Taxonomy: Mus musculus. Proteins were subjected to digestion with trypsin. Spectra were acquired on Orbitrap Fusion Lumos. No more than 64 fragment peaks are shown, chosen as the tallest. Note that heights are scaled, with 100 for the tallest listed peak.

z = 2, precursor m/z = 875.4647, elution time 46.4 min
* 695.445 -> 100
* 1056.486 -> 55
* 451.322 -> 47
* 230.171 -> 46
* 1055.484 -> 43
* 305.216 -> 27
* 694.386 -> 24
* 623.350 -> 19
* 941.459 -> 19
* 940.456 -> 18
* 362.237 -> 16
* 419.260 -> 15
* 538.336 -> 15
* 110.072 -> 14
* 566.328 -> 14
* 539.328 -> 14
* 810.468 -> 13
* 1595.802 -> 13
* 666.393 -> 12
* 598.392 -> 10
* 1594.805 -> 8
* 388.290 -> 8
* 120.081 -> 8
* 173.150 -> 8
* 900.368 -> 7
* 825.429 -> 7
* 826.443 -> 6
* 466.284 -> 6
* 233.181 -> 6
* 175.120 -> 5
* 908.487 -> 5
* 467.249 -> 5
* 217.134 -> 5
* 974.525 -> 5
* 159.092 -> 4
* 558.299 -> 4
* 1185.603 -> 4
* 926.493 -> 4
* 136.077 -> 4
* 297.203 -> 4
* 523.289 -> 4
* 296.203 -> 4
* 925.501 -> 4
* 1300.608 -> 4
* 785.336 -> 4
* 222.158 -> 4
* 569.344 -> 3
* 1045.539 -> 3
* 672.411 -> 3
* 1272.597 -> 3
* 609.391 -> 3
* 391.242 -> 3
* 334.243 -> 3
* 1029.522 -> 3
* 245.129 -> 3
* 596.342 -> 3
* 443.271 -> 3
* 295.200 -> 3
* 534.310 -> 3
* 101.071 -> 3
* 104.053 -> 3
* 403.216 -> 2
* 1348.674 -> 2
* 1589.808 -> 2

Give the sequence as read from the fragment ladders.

Precursor (2+) at m/z 875.4647: neutral mass 1748.915 Da.

For the y series, read from the C-terminus and start from water plus a proton (19.018):
y1 451.322: +432.304 = K(+304.21)
y2 598.392: +147.070 = F
y3 695.445: +97.053 = P
y4 810.468: +115.023 = D
y5 925.501: +115.033 = D
Subtracting the last y ion from MH+: 824.42 = a stretch that the mass alone does not identify

From the N-terminus, the b series, with one proton (1.007) as its origin:
b1 362.237: +361.230 = G with the terminal +304.21
b2 419.260: +57.023 = G
b3 566.328: +147.068 = F
b4 623.350: +57.022 = G
b5 694.386: +71.036 = A
b6 825.429: +131.043 = M
b7 940.456: +115.027 = D
b8 1055.484: +115.028 = D
Difference between MH+ less water and the last b ion: 676.43 = a stretch that the mass alone does not identify

Answer: the peptide is [TMTpro]-GGFGAMDDPFK[TMTpro], with calculated mass 1748.905 Da.

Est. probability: 99%
Assignments: 104.053 (imm M); 120.081 (imm F); 217.134 (PF-CO internal); 245.129 (PF internal); 305.216 (cleaved tag); 334.243 (a(1)); 362.237 (b(1)); 419.260 (b(2)); 451.322 (y(1)); 538.336 (a(3)); 566.328 (b(3)); 598.392 (y(2)); 623.350 (b(4)); 666.393 (a(5)); 694.386 (b(5)); 695.445 (y(3)); 810.468 (y(4)); 825.429 (b(6)); 925.501 (y(5)); 940.456 (b(7)); 941.459 (b(7) iso1); 1055.484 (b(8)); 1056.486 (b(8) iso1)